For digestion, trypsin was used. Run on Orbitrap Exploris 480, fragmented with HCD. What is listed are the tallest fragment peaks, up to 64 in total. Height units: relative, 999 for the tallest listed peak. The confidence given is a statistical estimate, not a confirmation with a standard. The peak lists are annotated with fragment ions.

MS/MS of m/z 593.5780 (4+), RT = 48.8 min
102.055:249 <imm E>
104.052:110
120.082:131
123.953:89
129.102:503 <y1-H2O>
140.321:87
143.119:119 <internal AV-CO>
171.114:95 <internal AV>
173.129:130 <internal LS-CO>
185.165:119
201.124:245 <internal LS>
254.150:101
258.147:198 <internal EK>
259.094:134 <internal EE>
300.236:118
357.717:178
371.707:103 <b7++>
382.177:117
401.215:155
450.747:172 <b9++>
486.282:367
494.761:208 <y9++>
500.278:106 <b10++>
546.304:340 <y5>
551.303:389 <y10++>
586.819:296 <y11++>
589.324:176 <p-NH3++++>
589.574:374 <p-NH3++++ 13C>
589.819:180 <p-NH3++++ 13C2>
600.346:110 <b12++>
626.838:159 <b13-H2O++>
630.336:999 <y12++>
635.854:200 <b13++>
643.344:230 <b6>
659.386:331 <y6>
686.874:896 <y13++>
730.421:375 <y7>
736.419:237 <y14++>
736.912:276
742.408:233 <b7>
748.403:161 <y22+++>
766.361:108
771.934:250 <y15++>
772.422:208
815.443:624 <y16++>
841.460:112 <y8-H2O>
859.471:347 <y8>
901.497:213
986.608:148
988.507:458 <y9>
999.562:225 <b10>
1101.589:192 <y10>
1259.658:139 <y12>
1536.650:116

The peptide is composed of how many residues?
The peptide is 23 residues long.

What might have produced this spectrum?
KDAEKAVSAVLSAIEEALARGDK
Probability correct: 99%

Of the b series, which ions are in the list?
b6, b7, b9, b10, b12 and b13.

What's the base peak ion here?
The peak at m/z 630.336 is assigned to y12++, which represents the last 12 residues (SAIEEALARGDK), charge 2+.

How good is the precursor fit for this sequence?
Theoretical m/z 593.5761; mass error +3.1 ppm.

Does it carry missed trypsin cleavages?
n = 3; after K1, K5 and R20.